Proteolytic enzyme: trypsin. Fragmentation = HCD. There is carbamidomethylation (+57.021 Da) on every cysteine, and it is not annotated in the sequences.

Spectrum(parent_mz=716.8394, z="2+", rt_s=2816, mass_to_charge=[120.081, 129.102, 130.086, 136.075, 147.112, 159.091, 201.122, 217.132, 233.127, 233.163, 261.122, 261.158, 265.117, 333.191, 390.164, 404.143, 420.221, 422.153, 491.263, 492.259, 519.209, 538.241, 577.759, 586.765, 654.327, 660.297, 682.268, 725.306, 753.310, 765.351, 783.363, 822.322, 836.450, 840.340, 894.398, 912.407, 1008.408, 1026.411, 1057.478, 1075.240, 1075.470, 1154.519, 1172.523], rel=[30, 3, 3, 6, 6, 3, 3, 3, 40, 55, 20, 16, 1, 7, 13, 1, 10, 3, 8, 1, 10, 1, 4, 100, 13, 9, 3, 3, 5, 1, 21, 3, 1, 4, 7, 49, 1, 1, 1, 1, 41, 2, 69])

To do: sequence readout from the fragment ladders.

The precursor m/z of 716.8394 at charge 2+ translates to a neutral mass of 1431.664 Da.

y ions in order from the C-terminus, measured from water plus a proton (19.018):
y1 147.112: +128.094 = K
y2 333.191: +186.079 = W
y3 420.221: +87.030 = S
y4 491.263: +71.042 = A
y5 654.327: +163.064 = Y
y6 783.363: +129.036 = E
y7 912.407: +129.044 = E
y8 1075.470: +163.063 = Y
y9 1172.523: +97.053 = P
What remains between the final y ion and the whole peptide (MH+)? 260.15 = possibly F + L/I (order not shown)

These steps get as far as <260.15>PYEEYASWK, leaving the gaps open.

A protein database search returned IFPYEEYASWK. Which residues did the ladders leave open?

260.15 Da is IF, whose residues add up to 260.152.
The whole peptide comes to 1431.671 Da, against 1431.664 measured.

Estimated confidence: 99%
Identified fragments:
147.112	y1
333.191	y2
420.221	y3
491.263	y4
654.327	y5
783.363	y6
912.407	y7
1075.470	y8
538.241	y8^2+
1172.523	y9
586.765	y9^2+
660.297	y10^2+
261.158	b2
129.102	y1-18
130.086	y1-17
765.351	y6-18
894.398	y7-18
1154.519	y9-18
577.759	y9-18^2+
233.163	a2
233.127	int. PY-28
261.122	int. PY
390.164	int. PYE
404.143	int. YEE-18
422.153	int. YEE
519.209	int. PYEE
682.268	int. PYEEY
753.310	int. PYEEYA
120.081	imm. F
136.075	imm. Y
159.091	imm. W